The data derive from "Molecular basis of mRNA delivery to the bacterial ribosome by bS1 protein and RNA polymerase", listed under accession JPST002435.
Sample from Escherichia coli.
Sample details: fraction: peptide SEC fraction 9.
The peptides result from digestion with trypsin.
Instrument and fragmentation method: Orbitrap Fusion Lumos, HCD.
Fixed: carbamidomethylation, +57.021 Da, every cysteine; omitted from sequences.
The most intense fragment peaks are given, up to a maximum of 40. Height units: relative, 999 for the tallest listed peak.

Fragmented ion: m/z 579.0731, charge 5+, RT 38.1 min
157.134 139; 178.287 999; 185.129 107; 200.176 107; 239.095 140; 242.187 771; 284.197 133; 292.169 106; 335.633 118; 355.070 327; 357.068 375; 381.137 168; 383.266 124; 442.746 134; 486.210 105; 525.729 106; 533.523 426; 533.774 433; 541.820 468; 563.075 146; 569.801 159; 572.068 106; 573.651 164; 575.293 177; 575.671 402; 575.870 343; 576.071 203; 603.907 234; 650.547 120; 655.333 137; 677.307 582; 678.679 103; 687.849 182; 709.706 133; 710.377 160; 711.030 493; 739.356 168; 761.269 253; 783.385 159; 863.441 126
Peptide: ANHYCDPATHHFNEDIRDITLSHK (60%); else something unlisted (40%)
Neutral mass: 2890.329 Da
Fragment matches: b6++ (381.137); b4+ (486.210); y9++ (541.820); precursor-NH3^5 (575.671); precursor-NH3^5 isotope (575.870); precursor-NH3^5 2nd isotope (576.071); b15+++ (603.907); y17+++ (678.679); y18+++ (711.030); b6+ (761.269)